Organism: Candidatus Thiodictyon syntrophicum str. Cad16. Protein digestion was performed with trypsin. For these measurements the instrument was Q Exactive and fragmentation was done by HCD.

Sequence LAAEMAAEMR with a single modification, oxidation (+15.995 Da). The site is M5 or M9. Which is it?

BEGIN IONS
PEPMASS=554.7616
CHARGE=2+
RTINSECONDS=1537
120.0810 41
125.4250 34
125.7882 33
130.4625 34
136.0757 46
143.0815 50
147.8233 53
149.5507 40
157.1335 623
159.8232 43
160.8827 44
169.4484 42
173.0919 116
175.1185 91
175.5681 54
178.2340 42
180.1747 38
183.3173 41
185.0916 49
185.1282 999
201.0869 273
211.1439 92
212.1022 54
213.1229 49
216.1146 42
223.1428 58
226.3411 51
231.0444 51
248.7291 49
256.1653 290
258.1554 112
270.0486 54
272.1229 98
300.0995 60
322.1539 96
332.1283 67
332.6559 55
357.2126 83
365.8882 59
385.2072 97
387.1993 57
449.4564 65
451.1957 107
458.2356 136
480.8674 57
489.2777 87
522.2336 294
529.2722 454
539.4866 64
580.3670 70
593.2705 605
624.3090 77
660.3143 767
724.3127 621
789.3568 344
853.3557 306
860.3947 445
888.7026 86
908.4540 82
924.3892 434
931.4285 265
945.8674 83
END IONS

The modified site is M9, giving LAAEMAAEM(ox)R. Modification at M9 explains y(3) at 451.1957, y(4) at 522.2336 and y(5) at 593.2705; modification at M5 does not.

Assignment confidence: almost certain
Interpreted peaks:
143.0815 internal-AA
157.1335 a(2)
173.0919 internal-AE-CO
175.1185 y(1)
185.1282 b(2)
201.0869 internal-AE
256.1653 b(3)
258.1554 y(2)-CH4SO
272.1229 internal-AAE
322.1539 y(2)
332.1283 internal-AEM
357.2126 a(4)
385.2072 b(4)
387.1993 y(3)-CH4SO
451.1957 y(3)
458.2356 y(4)-CH4SO
522.2336 y(4)
529.2722 y(5)-CH4SO
593.2705 y(5)
660.3143 y(6)-CH4SO
724.3127 y(6)
789.3568 y(7)-CH4SO
853.3557 y(7)
860.3947 y(8)-CH4SO
924.3892 y(8)
931.4285 y(9)-CH4SO